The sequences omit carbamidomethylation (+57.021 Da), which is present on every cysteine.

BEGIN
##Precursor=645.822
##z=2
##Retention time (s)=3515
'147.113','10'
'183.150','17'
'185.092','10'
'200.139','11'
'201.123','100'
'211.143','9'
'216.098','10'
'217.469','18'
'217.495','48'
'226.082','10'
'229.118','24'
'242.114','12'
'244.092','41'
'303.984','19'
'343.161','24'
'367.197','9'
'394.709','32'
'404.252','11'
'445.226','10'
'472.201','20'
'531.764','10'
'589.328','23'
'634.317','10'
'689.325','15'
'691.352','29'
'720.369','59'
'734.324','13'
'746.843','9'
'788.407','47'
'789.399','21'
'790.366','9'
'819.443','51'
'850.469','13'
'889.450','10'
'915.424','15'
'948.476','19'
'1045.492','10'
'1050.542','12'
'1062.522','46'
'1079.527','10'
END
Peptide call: DINEVMNAGLSK (99%)
Share of listed intensity explained: 53%; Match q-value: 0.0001; Protein match: Large ribosomal subunit protein P2 (rplp2a, Q6PBJ9); Position in protein: 50-61; Residues whose order the peaks leave open: D1-I2, N7-A8, G9-S11
Marked peaks: 147.113 y1; 201.123 a2; 216.098 internal-NE-CO; 226.082 internal-NE-H2O; 229.118 b2; 244.092 internal-NE; 343.161 b3; 404.252 y4; 472.201 b4; 531.764 y10++; 589.328 y6; 720.369 y7; 819.443 y8; 948.476 y9; 1045.492 y10-NH3; 1062.522 y10

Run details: Sample organism: Danio rerio. Sample conditions: material: photoreceptor outer segments (retina); genotype: bbs1 knockout; time: adult, 5 months; extract: sucrose gradient enriched outer segments. Cleaved with trypsin. The instrument was Q Exactive HF, and the fragmentation method was HCD.